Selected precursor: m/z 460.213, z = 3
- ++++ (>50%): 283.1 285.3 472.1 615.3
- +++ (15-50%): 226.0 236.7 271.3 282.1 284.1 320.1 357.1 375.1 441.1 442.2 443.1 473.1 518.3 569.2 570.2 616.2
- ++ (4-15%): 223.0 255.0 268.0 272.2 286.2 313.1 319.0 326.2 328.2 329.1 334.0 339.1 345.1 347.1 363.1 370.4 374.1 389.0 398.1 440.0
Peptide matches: unidentified

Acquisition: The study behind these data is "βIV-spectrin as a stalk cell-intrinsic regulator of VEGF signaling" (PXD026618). The sample derives from Mus musculus. MS used: Orbitrap Fusion Lumos. Expect fragment mass errors of up to 0.5 m/z.